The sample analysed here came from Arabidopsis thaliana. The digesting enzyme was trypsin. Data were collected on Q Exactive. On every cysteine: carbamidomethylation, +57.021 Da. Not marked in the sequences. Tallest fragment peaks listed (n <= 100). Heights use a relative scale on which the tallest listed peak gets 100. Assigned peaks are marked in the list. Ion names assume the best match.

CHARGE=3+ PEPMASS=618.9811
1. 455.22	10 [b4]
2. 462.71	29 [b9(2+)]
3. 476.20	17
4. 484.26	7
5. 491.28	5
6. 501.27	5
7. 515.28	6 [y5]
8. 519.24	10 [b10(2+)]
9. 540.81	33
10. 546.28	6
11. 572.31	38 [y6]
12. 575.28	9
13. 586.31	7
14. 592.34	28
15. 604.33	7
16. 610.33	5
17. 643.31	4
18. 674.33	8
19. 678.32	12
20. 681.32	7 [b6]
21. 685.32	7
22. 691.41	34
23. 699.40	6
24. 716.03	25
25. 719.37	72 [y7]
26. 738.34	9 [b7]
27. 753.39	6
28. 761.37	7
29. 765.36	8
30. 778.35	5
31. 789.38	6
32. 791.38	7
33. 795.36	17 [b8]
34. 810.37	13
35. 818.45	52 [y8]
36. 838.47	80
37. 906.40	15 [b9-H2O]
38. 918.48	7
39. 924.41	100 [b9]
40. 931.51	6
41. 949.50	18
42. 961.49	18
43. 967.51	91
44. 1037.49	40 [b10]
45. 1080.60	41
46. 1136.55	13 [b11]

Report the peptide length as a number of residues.
Number of residues: 18.

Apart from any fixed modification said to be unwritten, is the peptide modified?
No reportable modification.

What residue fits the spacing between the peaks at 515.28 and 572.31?
Peak-to-peak difference 57.03; matches glycine (G), residue mass 57.02.

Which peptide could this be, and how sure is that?
  NPKDPEGGEIVFGGVDPK | 99%
Probable second peptide in the scan: GVIEFVTDKTK/2 at m/z 618.85, with y4 at 491.28, y7 at 838.47, y8 at 967.51, y9 at 1080.60